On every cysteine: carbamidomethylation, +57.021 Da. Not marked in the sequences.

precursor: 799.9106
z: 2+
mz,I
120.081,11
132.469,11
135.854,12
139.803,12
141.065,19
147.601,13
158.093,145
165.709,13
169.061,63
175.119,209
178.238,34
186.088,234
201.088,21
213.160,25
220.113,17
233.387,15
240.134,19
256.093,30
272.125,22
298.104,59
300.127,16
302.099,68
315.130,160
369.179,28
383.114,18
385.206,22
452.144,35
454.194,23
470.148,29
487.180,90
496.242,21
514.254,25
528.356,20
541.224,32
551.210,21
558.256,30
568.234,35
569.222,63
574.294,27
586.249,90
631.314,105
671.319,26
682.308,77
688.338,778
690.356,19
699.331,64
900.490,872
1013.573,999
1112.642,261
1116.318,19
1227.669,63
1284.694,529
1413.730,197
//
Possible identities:
1. NAEGDVLVIGGANVDR - 99%
Elemental formula: C66H111N21O25; Mass error: +0.4 ppm; Share of listed intensity explained: 91%; Protein's organism: Trichoplusia ni; Order not shown by the fragments: N1-A2, V8-I9, A12-D15
Marked peaks: 175.119 = y1, 574.294 = y5, 631.314 = y6, 688.338 = y7, 900.490 = y9, 1013.573 = y10, 1112.642 = y11, 1227.669 = y12, 1284.694 = y13, 1413.730 = y14, 186.088 = b2, 315.130 = b3, 487.180 = b5, 586.249 = b6, 699.331 = b7, 169.061 = b2-NH3, 298.104 = b3-NH3, 470.148 = b5-NH3, 568.234 = b6-H2O, 569.222 = b6-NH3, 682.308 = b7-NH3, 158.093 = a2, 558.256 = a6, 201.088 = internal AE, 213.160 = internal VL, 272.125 = internal GDV, 302.099 = internal EGD, 385.206 = internal GDVL

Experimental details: Species in the dataset: Spodoptera frugiperda and Trichoplusia ni. Sample details: strain: High Five; material: cells; extract: tryptic peptides, high pH reversed-phase prefractionated; method: MaxQuant Andromeda peak list, HCD FTMS. For digestion, trypsin was used. Processing: isotope clusters collapsed and converted to charge 1; other peaks left as measured.